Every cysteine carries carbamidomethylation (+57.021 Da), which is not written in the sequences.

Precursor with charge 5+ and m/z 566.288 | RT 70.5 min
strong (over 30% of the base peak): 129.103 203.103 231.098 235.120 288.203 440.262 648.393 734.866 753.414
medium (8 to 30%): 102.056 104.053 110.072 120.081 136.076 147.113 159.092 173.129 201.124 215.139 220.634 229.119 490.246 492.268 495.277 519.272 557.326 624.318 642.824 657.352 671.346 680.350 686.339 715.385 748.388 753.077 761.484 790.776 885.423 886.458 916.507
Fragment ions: 440.262 y4, 220.634 y4++, 885.423 y8, 642.824 y12++, 686.339 y13++ +S, 734.866 y14++ +P, 490.246 y14+++, 235.120 b2 +HP, 495.277 b4 +FI, 624.318 b5 +E, 519.272 b8++ +WAR, 680.350 b11++ +PPQ, 671.346 b11-H2O++, 102.056 imm(E), 104.053 imm(M), 110.072 imm(H), 120.081 imm(F), 159.092 imm(W)
Ranking:
#1 HPFIEWARPPQPSGVDKANEMPAPR (90%)
Mods: none
Source protein: Sulfotransferase 1C2 (Sult1c2, Q9D939)
Location: 80-104

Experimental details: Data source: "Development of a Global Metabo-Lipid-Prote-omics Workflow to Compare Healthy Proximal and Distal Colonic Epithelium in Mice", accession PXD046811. This one is from Mus musculus. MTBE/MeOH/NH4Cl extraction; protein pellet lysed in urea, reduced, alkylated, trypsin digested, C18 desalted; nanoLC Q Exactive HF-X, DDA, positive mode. Recorded for this sample: genotype: wild type; health: healthy. The peptides result from digestion with trypsin. Which instrument and fragmentation? Q Exactive HF-X and HCD.